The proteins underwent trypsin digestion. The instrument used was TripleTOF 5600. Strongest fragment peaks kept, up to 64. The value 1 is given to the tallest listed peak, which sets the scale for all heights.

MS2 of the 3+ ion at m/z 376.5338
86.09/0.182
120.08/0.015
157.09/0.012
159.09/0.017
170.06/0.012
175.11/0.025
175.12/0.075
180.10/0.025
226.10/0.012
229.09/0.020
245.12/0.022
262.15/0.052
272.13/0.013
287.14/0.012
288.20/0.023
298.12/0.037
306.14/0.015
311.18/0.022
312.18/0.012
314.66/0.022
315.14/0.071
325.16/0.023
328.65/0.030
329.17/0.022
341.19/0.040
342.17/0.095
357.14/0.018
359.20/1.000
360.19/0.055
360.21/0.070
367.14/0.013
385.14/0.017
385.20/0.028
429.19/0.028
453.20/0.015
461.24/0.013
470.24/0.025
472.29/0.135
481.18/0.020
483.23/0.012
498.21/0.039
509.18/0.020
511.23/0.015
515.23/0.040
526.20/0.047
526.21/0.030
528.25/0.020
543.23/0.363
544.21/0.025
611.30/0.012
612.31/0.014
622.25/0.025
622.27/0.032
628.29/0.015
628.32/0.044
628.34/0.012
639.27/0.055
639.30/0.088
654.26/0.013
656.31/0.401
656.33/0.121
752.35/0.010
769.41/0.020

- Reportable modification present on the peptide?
  No reportable modification.

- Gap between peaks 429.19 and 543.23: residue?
  They sit 114.04 apart, and that matches asparagine (N) (residue mass 114.04).

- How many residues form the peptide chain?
  9 residues.

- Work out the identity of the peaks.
  W immonium at 159.09, y1 at 175.12, y3(2+) at 180.10, internal NN at 229.09, y2-NH3 at 245.12, y2 at 262.15, a2 at 287.14, b2-NH3 at 298.12, y3-H2O at 341.19, y3-NH3 at 342.17, y3 at 359.20, b3 at 429.19, internal QNNL at 470.24, y4 at 472.29, b4-NH3 at 526.20, b4 at 543.23, a5 at 628.32, b5 at 656.31

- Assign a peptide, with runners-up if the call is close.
  WQNNLLPSR [high, 99%]

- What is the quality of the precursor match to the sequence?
  -7.8 ppm, based on a calculated m/z of 376.5367.

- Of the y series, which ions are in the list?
  y1, y2, y3 and y4.